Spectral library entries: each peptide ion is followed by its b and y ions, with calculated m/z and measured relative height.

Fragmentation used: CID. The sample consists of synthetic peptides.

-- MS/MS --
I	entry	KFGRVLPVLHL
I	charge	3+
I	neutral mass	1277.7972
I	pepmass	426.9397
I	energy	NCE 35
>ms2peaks
peak(132.102, 37) (y1)
peak(167.100, 1) (b3(2+))
peak(241.160, 5) (y4(2+))
peak(245.150, 11) (b4(2+))
peak(269.161, 94) (y2)
peak(276.171, 5) (b2)
peak(289.687, 39) (y5(2+))
peak(333.192, 8) (b3)
peak(346.229, 7) (y6(2+))
peak(351.227, 45) (b6(2+))
peak(382.245, 56) (y3)
peak(395.763, 15) (y7(2+))
peak(449.287, 28) (b8(2+))
peak(473.813, 5) (y8(2+))
peak(481.313, 10) (y4)
peak(489.293, 4) (b4)
peak(502.324, 146) (y9(2+))
peak(505.829, 268) (b9(2+))
peak(574.359, 261) (b10(2+))
peak(575.858, 1000) (y10(2+))
peak(578.366, 109) (y5)
peak(588.362, 4) (b5)
peak(691.450, 3) (y6)
peak(701.446, 12) (b6)
peak(790.519, 3) (y7)
peak(798.498, 1) (b7)
peak(897.567, 4) (b8)
peak(946.620, 1) (y8)
peak(1010.651, 4) (b9)

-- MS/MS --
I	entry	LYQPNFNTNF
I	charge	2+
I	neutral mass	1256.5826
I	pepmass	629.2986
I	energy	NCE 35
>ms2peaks
peak(277.155, 100) (b2)
peak(280.129, 110) (y2)
peak(381.177, 79) (y3)
peak(405.213, 583) (b3)
peak(495.220, 639) (y4)
peak(502.266, 30) (b4)
peak(616.309, 113) (b5)
peak(642.288, 80) (y5)
peak(756.331, 20) (y6)
peak(763.377, 844) (b6)
peak(853.384, 1000) (y7)
peak(877.420, 110) (b7)
peak(978.468, 95) (b8)
peak(981.442, 20) (y8)
peak(1092.511, 128) (b9)

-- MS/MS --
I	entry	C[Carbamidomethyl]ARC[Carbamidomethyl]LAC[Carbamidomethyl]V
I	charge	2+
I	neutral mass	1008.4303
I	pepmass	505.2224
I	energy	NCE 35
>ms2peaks
peak(232.075, 59) (b2)
peak(278.117, 251) (y2)
peak(331.149, 7) (b5(2+))
peak(349.154, 67) (y3)
peak(366.668, 51) (b6(2+))
peak(388.176, 30) (b3)
peak(446.683, 1000) (b7(2+))
peak(462.238, 5) (y4)
peak(548.207, 17) (b4)
peak(622.269, 16) (y5)
peak(661.291, 139) (b5)
peak(732.328, 488) (b6)
peak(778.370, 28) (y6)
peak(849.407, 1) (y7)
peak(892.359, 33) (b7)

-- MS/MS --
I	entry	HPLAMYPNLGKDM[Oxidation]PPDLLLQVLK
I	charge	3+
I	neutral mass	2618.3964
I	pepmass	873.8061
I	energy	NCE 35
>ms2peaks
peak(260.197, 18) (y2)
peak(348.203, 14) (b3)
peak(357.176, 26) (b6(2+))
peak(357.250, 26) (y6(2+))
peak(359.265, 25) (y3)
peak(419.240, 22) (b4)
peak(471.305, 7) (y8(2+))
peak(487.324, 36) (y4)
peak(519.266, 14) (b9(2+))
peak(519.832, 14) (y9(2+))
peak(547.776, 13) (b10(2+))
peak(550.281, 34) (b5)
peak(568.358, 241) (y10(2+))
peak(600.408, 66) (y5)
peak(611.824, 12) (b11(2+))
peak(641.876, 33) (y11(2+))
peak(669.337, 54) (b12(2+))
peak(699.389, 35) (y12(2+))
peak(713.344, 119) (b6)
peak(713.492, 119) (y6)
peak(742.855, 74) (b13(2+))
peak(763.437, 106) (y13(2+))
peak(791.947, 89) (y14(2+))
peak(810.397, 29) (b7)
peak(826.576, 218) (y7)
peak(839.908, 26) (b15(2+))
peak(848.489, 117) (y15(2+))
peak(897.421, 31) (b16(2+))
peak(924.440, 31) (b8)
peak(941.603, 26) (y8)
peak(953.963, 348) (b17(2+))
peak(954.037, 348) (y17(2+))
peak(1010.505, 48) (b18(2+))
peak(1035.569, 136) (y18(2+))
peak(1037.524, 51) (b9)
peak(1038.656, 142) (y9)
peak(1094.545, 43) (b10)
peak(1101.089, 87) (y19(2+))
peak(1135.708, 586) (y10)
peak(1136.608, 888) (y20(2+))
peak(1180.611, 55) (b21(2+))
peak(1193.150, 1000) (y21(2+))
peak(1222.640, 18) (b11)
peak(1237.153, 68) (b22(2+))
peak(1241.676, 226) (y22(2+))
peak(1282.744, 124) (y11)
peak(1337.667, 8) (b12)
peak(1397.771, 100) (y12)
peak(1484.703, 20) (b13)
peak(1582.887, 6) (y14)
peak(1678.808, 2) (b15)
peak(1906.919, 5) (b17)
peak(1907.067, 5) (y17)

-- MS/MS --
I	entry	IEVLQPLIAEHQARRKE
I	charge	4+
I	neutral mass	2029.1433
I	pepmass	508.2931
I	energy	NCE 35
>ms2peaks
peak(148.060, 1) (y1)
peak(243.134, 171) (b2)
peak(263.156, 1) (y6(3+))
peak(308.842, 10) (y7(3+))
peak(330.201, 2) (y5(2+))
peak(342.202, 54) (b3)
peak(351.856, 1) (y8(3+))
peak(375.535, 17) (y9(3+))
peak(394.230, 4) (y6(2+))
peak(413.230, 36) (y10(3+))
peak(432.257, 1) (y3)
peak(455.286, 20) (b4)
peak(462.760, 27) (y7(2+))
peak(483.276, 269) (y12(3+))
peak(525.962, 66) (y13(3+))
peak(527.281, 38) (y8(2+))
peak(562.800, 241) (y9(2+))
peak(563.657, 210) (y14(3+))
peak(583.345, 81) (b5)
peak(596.680, 1000) (y15(3+))
peak(619.342, 322) (y10(2+))
peak(622.356, 6) (b11(2+))
peak(628.371, 30) (b16(3+))
peak(639.694, 134) (y16(3+))
peak(659.395, 3) (y5)
peak(675.884, 38) (y11(2+))
peak(680.398, 72) (b6)
peak(686.385, 2) (b12(2+))
peak(724.410, 662) (y12(2+))
peak(788.439, 170) (y13(2+))
peak(793.482, 50) (b7)
peak(844.981, 33) (y14(2+))
peak(894.516, 1) (y15(2+))
peak(906.566, 4) (b8)
peak(924.512, 1) (y7)
peak(977.603, 1) (b9)
peak(1106.646, 1) (b10)

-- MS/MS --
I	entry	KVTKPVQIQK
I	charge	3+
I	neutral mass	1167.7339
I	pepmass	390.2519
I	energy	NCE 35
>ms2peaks
peak(138.089, 4) (y2(2+))
peak(147.113, 116) (y1)
peak(165.113, 2) (b3(2+))
peak(228.171, 24) (b2)
peak(229.160, 20) (b4(2+))
peak(275.171, 34) (y2)
peak(277.687, 16) (b5(2+))
peak(308.195, 28) (y5(2+))
peak(327.221, 76) (b6(2+))
peak(329.218, 70) (b3)
peak(356.721, 135) (y6(2+))
peak(388.255, 3) (y3)
peak(420.769, 50) (y7(2+))
peak(447.792, 113) (b8(2+))
peak(457.313, 110) (b4)
peak(471.293, 570) (y8(2+))
peak(511.821, 175) (b9(2+))
peak(516.314, 133) (y4)
peak(520.827, 1000) (y9(2+))
peak(554.366, 20) (b5)
peak(615.382, 16) (y5)
peak(653.434, 9) (b6)
peak(712.435, 222) (y6)
peak(840.530, 10) (y7)
peak(894.577, 16) (b8)

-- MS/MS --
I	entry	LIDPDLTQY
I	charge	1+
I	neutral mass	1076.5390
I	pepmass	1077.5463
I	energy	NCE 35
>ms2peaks
peak(310.140, 14) (y2)
peak(342.202, 12) (b3)
peak(411.187, 70) (y3)
peak(439.255, 48) (b4)
peak(524.271, 135) (y4)
peak(554.282, 152) (b5)
peak(639.298, 46) (y5)
peak(667.366, 444) (b6)
peak(736.351, 933) (y6)
peak(768.414, 588) (b7)
peak(851.378, 588) (y7)
peak(896.472, 1000) (b8)
peak(964.462, 9) (y8)

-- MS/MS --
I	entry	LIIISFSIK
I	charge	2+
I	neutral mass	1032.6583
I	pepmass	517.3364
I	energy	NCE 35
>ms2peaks
peak(147.113, 3) (y1)
peak(227.175, 279) (b2)
peak(260.197, 14) (y2)
peak(291.168, 1) (y5(2+))
peak(340.259, 137) (b3)
peak(347.229, 62) (y3)
peak(404.252, 70) (y7(2+))
peak(453.344, 273) (b4)
peak(460.794, 19) (y8(2+))
peak(494.297, 185) (y4)
peak(540.376, 72) (b5)
peak(581.329, 247) (y5)
peak(687.444, 52) (b6)
peak(694.413, 275) (y6)
peak(774.476, 37) (b7)
peak(807.497, 1000) (y7)
peak(887.560, 40) (b8)
peak(920.582, 26) (y8)